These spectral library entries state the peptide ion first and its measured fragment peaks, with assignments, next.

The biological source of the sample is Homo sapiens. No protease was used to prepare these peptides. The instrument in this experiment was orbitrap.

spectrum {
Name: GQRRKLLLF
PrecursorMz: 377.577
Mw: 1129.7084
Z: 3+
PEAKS
(120.081,41) "immonium F"
(129.102,2)
(136.076,3)
(166.086,19) "y(1)"
(175.119,1)
(182.081,1)
(202.180,3)
(227.031,1)
(237.112,1)
(249.649,1) "b(4)²⁺"
(269.521,1)
(269.849,2)
(289.142,2)
(305.183,1) "b(5)-NH3²⁺"
(305.698,2)
(309.540,2)
(313.205,1)
(341.248,3)
(347.235,2)
(355.244,2)
(359.147,1)
(361.233,4) "b(6)-H2O²⁺"
(369.746,4)
(395.757,2)
(397.789,1)
(426.288,5)
(438.301,1)
(498.290,2) "b(4)"
(609.355,3) "b(5)-NH3"
(626.383,9) "b(5)"
(677.419,6)
(694.448,7)
(704.430,4)
(711.473,16) "a(6)"
(722.442,9) "b(6)-NH3"
(739.470,10) "b(6)"
(762.508,7)
(772.471,4)
(779.536,4)
(807.533,17)
(824.557,89) "a(7)"
(835.529,4) "b(7)-NH3"
(852.555,20) "b(7)"
(875.594,3)
(892.620,10)
(902.589,3)
(920.614,14)
(926.604,2)
(937.641,100) "a(8)"
(965.635,7) "b(8)"
}
Probability: 99%